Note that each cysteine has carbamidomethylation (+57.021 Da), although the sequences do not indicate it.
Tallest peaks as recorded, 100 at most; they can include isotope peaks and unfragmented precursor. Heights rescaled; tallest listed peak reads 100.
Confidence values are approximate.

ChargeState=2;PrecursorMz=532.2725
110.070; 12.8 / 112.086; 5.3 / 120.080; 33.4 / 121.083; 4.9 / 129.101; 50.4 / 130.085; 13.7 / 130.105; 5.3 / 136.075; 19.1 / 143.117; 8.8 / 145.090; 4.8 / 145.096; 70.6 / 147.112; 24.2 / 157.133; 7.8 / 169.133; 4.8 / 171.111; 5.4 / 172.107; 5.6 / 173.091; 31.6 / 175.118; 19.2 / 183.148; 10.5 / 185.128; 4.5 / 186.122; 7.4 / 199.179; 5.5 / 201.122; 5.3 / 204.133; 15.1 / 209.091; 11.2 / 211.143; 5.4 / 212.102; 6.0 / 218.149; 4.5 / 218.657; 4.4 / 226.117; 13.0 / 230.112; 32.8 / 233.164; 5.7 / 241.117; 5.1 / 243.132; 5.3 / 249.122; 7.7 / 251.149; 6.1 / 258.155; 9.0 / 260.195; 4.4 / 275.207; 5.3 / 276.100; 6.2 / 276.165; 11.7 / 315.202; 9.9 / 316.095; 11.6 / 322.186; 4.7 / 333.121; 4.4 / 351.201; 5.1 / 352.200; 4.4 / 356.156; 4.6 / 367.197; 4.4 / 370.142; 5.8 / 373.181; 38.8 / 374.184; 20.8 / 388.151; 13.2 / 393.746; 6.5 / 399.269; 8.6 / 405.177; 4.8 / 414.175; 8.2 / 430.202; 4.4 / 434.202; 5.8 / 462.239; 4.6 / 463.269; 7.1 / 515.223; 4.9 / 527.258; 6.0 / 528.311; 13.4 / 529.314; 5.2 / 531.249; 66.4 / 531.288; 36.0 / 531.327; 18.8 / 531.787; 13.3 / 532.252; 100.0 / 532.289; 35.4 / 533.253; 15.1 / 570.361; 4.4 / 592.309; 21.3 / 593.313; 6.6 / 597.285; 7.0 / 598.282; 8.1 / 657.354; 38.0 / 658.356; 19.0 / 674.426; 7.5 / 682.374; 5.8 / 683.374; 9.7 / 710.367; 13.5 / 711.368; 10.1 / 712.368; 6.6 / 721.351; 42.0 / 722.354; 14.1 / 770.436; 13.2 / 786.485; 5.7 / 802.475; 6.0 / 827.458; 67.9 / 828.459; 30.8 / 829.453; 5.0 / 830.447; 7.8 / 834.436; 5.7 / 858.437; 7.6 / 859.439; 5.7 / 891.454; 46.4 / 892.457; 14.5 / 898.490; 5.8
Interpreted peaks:
145.096  a2
827.458  y7-CH4SO
891.454  y7
721.351  y5
657.354  y5-CH4SO
230.112  b3
173.091  b2
828.459  y7-CH4SO+i
592.309  y4
658.356  y5-CH4SO+i
892.457  y7+i
722.354  y5+i
528.311  y4-CH4SO
770.436  y6-CH4SO
399.269  y3-CH4SO
186.122  y1-NH3
463.269  y3
593.313  y4+i
212.102  b3-H2O
898.490  y8-CH4SO
834.436  y6
529.314  y4-CH4SO+i
Sequence: TAGLEELM(ox)R(me2)
Confidence: probable, 90%
Molecular formula: C44H78N12O16S
Error: -7.0 ppm
Backbone bonds with an ion: 5 of 8
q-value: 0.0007
From protein: DUF4252 domain-containing protein (Fjoh_0096, A5FNT4)
Protein positions: 94-102
Taxon: Flavobacterium johnsoniae

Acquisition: The sample under study is from Flavobacterium johnsoniae UW101. Recorded for this sample: strain: UW101; material: soluble fraction; extract: SDS-PAGE gel bands, trypsin digest. Cleaved with trypsin. For these measurements the instrument was Orbitrap Fusion Lumos.